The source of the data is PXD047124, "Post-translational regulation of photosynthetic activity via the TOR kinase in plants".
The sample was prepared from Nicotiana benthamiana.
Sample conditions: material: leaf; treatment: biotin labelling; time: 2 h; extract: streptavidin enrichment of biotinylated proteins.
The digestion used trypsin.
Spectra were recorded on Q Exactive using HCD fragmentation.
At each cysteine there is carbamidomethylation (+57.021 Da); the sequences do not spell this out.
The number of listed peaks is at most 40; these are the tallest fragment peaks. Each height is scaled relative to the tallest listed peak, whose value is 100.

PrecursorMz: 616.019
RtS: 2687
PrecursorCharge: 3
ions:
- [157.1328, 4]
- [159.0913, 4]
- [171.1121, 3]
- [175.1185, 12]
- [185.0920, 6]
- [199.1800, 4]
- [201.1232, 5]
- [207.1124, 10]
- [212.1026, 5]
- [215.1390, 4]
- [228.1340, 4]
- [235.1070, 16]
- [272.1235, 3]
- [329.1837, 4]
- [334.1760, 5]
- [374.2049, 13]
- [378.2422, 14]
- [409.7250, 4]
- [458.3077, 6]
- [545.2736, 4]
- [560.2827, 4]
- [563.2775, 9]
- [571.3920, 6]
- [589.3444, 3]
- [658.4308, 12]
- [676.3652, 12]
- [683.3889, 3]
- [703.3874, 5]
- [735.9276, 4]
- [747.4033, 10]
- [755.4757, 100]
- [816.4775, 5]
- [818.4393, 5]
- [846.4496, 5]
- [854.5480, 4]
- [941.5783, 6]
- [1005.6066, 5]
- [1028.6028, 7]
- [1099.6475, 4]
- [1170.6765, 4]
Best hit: YAVASAIAASSVPSLVLAR
Posterior probability: 99%
Modifications: none; Elemental formula: C83H140N22O25; Calculated mass: 1845.0360 Da; Share of listed intensity explained: 73%; Precursor neutral mass: 1845.035 Da
Marked peaks:
mz,ion
755.4757,y7
235.1070,b2
378.2422,y7^2
676.3652,b7
175.1185,y1
207.1124,a2
747.4033,b8
563.2775,b6
1028.6028,y10
571.3920,y5
185.0920,int(PS)
458.3077,y4
941.5783,y9
818.4393,b9
201.1232,int(SL)
334.1760,b3
1099.6475,y11
545.2736,b6-H2O
854.5480,y8
1170.6765,y12
329.1837,int(AVAS)
171.1121,int(AV)